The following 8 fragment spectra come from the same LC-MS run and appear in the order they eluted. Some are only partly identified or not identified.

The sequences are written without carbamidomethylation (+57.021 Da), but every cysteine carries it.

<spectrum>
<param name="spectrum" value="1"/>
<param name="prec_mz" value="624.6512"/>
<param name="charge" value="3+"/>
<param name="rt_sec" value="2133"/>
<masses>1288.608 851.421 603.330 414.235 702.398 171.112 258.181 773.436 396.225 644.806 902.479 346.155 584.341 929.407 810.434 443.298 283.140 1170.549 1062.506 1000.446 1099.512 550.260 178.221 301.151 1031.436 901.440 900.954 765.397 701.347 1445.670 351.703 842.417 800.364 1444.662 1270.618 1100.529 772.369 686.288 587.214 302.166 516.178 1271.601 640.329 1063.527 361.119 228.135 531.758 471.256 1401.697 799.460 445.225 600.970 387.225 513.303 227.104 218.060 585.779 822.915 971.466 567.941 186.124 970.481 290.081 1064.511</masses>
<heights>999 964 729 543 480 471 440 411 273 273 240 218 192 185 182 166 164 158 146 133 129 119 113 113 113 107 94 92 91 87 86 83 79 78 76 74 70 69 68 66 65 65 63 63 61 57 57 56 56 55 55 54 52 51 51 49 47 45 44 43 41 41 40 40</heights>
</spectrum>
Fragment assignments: b2 171.112 | int(GK) 186.124 | int(CG) 218.060 | int(PE) 227.104 | b3 228.135 | y2 258.181 | int(EC) 290.081 | int(GDK) 301.151 | y5(2+) 302.166 | int(CGK) 346.155 | y6(2+) 351.703 | int(CEA) 361.119 | y7(2+) 387.225 | int(GDKL) 414.235 | y4 443.298 | int(VCGK) 445.225 | b5 471.256 | int(PECE) 516.178 | y9(2+) 531.758 | b10(2+) 550.260 | b6 584.341 | b11(2+) 585.779 | int(PECEA) 587.214 | y16(3+) 600.970 | y5 603.330 | y11(2+) 644.806 | int(PECEAV) 686.288 | y12(2+) 701.347 | y6 702.398 | y13(2+) 765.397 | y7 773.436 | b8 810.434 | y14(2+) 822.915 | y15-18(2+) 842.417 | y15(2+) 851.421 | y16(2+) 900.954 | y8 902.479 | y9 1062.506 | b10 1099.512 | b11 1170.549 | y11 1288.608 | y12 1401.697
Putative peptide: AVGDKLPECEAVCGKPK(me)
Match confidence: 65%
Alternatives: AVGDKLPECEAVCGK(me)PK 15%
Too few site-determining ions to place the modification firmly.

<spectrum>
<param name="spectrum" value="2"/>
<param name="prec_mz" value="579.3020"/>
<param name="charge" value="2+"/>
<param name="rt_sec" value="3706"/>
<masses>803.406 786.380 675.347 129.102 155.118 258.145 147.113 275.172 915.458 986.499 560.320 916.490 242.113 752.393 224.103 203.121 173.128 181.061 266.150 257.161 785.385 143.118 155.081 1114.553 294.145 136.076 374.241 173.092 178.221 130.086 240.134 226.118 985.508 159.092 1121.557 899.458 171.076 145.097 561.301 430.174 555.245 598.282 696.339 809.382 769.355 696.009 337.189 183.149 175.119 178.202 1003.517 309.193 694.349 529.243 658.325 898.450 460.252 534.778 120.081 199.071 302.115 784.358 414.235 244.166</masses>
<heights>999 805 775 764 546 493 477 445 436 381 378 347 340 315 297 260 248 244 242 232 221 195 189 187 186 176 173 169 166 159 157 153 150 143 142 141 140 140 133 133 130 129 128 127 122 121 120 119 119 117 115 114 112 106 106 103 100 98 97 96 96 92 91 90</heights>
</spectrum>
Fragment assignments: y1-18 129.102 | y1-17 130.086 | a2 145.097 | y1 147.113 | b2-18 155.081 | immonium W 159.092 | int(TS(-h2o)) 171.076 | b2 173.092 | b3-18 224.103 | b3 242.113 | y2-18 257.161 | y2-17 258.145 | y2 275.172 | int(DW) 302.115 | b4-18 337.189 | y3 374.241 | int(QDW) 430.174 | int(QDWV) 529.243 | y9-18(2+) 534.778 | y4 560.320 | b6 598.282 | y5-17 658.325 | y5 675.347 | b7 784.358 | y6-17 786.380 | y6 803.406 | y7-17 899.458 | y7 916.490 | y8 985.508
Putative peptide: ATS(-h2o)IQDWVQK
Match confidence: 80%
Alternatives: AT(-h2o)SIQDWVQK 10%
Too few site-determining ions to place the modification firmly.

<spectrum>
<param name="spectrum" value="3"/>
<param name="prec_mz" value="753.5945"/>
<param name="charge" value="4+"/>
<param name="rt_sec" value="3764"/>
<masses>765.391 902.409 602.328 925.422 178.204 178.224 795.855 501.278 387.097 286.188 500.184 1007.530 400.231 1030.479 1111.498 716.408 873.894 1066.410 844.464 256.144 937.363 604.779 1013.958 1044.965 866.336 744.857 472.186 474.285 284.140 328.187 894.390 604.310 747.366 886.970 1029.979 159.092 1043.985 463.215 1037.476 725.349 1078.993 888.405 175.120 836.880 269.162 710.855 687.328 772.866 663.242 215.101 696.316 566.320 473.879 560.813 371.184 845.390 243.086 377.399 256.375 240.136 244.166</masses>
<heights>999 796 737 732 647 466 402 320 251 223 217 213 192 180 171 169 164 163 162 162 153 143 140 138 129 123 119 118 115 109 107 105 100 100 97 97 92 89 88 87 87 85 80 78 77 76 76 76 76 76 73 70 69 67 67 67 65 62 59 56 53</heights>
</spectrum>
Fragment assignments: immonium W 159.092 | int(DV) 215.101 | int(PW-28) 256.144 | y2-17 269.162 | int(PW) 284.140 | y2 286.188 | y3 400.231 | y7(2+) 463.215 | y4 501.278 | y5 602.328 | y9(2+) 604.779 | b19(3+) 696.316 | y6 765.391 | b14(2+) 795.855 | b15-17(2+) 836.880 | b15(2+) 845.390 | b16(2+) 873.894 | y16-18(2+) 894.390 | b17(2+) 902.409 | y7 925.422 | b19(2+) 1043.985 | y8 1111.498
Putative peptide: AGLEKNYCRNPDGDVGGPWCYTTNPR(me)
Match confidence: 35%
Alternatives: n/a

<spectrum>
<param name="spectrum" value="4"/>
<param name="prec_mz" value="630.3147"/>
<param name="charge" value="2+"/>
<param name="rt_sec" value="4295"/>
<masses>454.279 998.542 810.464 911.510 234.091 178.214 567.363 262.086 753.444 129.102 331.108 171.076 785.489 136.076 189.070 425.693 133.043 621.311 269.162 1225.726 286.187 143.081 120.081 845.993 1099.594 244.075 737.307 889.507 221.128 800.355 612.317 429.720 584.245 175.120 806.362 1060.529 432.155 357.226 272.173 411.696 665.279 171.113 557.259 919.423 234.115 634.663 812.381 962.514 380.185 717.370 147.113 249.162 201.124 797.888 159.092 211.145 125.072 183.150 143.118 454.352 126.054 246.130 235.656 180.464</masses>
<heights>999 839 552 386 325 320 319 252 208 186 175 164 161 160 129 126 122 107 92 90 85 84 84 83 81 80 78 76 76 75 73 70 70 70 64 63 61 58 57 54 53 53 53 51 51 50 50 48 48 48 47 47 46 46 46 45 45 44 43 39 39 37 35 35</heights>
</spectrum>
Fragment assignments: a1 133.043 | immonium W 159.092 | int(IP-28) 183.150 | int(IP) 211.145 | a2 234.091 | b2-18 244.075 | b2 262.086 | y2-17 269.162 | y2 286.187 | b3-18 331.108 | y3 357.226 | b4-18 432.155 | y4 454.279 | y5 567.363 | parent-18(2+) 621.311 | y6 753.444 | y7 810.464 | y8 911.510 | y9 998.542 | y10 1099.594
Putative peptide: CTSTGWIPAPR(me)
Match confidence: 65%
Alternatives: n/a

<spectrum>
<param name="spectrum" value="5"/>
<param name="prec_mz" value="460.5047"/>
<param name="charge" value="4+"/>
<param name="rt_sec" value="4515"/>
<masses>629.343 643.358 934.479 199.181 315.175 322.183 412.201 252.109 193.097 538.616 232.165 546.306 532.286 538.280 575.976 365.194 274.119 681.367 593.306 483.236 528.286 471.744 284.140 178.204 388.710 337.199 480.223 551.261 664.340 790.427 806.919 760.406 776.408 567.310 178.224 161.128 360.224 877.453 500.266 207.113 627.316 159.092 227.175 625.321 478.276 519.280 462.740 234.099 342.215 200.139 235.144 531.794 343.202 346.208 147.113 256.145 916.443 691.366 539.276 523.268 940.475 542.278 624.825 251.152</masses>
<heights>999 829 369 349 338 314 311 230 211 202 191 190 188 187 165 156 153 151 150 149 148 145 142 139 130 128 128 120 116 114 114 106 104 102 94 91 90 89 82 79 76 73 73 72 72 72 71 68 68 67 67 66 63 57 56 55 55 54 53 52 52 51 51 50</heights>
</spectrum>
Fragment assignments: nothing assigned
Putative peptide: not identified

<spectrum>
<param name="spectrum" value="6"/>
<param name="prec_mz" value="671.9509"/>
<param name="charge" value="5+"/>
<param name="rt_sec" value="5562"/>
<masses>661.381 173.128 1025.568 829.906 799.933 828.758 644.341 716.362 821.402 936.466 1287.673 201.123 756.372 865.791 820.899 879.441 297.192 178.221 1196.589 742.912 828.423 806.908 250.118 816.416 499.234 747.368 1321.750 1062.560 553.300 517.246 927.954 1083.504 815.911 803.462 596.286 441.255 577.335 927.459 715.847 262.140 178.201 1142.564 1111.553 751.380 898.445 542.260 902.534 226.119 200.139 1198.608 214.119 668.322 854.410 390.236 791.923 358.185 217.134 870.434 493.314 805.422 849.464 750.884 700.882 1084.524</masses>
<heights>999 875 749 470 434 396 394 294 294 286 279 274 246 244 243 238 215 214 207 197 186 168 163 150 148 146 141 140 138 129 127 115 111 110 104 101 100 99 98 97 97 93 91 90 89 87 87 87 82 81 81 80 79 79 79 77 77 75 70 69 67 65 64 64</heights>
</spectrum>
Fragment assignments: int(AK) 200.139 | a2 201.123 | int(VN) 214.119 | b4-18(2+) 250.118 | y2 262.140 | int(PAK) 297.192 | y3 390.236 | y11(3+) 441.255 | int(PAKPV) 493.314 | b4-18 499.234 | b4 517.246 | y4 553.300 | y9(2+) 577.335 | b5-18 596.286 | y11(2+) 661.381 | y5 716.362 | y12(2+) 742.912 | b13-18(2+) 747.368 | b13(2+) 756.372 | y13(2+) 799.933 | b14-18(2+) 820.899 | b14-18(2+) iso1 821.402 | b14(2+) 829.906 | y14(2+) 849.464 | y22(3+) 865.791 | b15-18(2+) 870.434 | b15(2+) 879.441 | b16-18(2+) 927.459 | b16-17(2+) 927.954 | b16(2+) 936.466 | y8 1025.568 | y11 1321.750
Putative peptide: EVKCPFPLRPDN(deam)GFVNYPAKPVLYYKDK
Match confidence: 75%
Alternatives: n/a

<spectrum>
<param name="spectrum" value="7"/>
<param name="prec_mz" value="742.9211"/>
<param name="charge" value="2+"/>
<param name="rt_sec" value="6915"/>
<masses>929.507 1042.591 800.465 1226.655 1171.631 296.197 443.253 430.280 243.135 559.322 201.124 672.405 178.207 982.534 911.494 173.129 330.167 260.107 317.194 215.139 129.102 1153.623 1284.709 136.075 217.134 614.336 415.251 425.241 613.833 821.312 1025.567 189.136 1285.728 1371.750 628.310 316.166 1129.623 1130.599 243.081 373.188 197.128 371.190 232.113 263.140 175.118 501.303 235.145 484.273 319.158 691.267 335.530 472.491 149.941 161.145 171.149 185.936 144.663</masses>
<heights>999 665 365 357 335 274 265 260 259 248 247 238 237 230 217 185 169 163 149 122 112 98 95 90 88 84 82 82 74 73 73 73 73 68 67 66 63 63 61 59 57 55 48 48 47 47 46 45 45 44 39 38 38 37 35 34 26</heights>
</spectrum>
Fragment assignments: a2 173.129 | y1 189.136 | b2 201.124 | int(LE-28) 215.139 | int(LE) 243.135 | b3-18 296.197 | y2 317.194 | int(SLE) 330.167 | b4-18 425.241 | y3 430.280 | b4 443.253 | y4 559.322 | y5 672.405 | y6 800.465 | y7-18 911.494 | y7 929.507 | y8-17 1025.567 | y8 1042.591 | y9-18 1153.623 | y9 1171.631 | y10 1284.709 | y11 1371.750
Putative peptide: LSLEIEQLELQR(me)
Match confidence: 90%
Alternatives: n/a

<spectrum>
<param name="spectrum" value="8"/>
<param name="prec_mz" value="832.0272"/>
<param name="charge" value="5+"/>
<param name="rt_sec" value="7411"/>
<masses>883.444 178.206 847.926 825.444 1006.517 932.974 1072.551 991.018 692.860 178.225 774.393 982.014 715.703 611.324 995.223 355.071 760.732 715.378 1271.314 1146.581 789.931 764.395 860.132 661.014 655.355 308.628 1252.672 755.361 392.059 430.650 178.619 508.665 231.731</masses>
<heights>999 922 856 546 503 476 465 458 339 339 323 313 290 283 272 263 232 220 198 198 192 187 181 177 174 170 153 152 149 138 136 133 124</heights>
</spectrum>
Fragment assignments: y11(2+) 611.324 | b18(3+) 661.014 | y12(2+) 692.860 | b19(3+) 715.378 | b20(3+) 764.395 | y13(2+) 774.393 | b14(2+) 789.931 | b15(2+) 825.444 | y14(2+) 847.926 | y15(2+) 883.444 | y16(2+) 932.974 | b18-18(2+) 982.014 | b18(2+) 991.018 | y17(2+) 1006.517 | b19(2+) 1072.551
Putative peptide: RTVTSVSVFVDHHLAPSFYFVAFYYHGDRPVANSLR at M+1
Match confidence: 90%
Alternatives: n/a

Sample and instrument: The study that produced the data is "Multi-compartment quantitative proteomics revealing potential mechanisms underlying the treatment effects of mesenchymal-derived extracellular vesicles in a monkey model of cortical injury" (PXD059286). The sample originates from Macaca mulatta. High Select depletion of abundant plasma proteins, detergent-cocktail extraction, precipitation and on-pellet trypsin digestion (SEPOD); nano-LC on 65 cm CSH C18 column, 180 min gradient, Orbitrap Fusion Lumos DDA, 240k MS1, HCD MS2 in Orbitrap. Conditions of this sample: material: depleted plasma; health: cortical injury of primary motor cortex; time: 14 days after injury (before second infusion). Protease used: trypsin. Data were collected with HCD fragmentation on Orbitrap Fusion Lumos.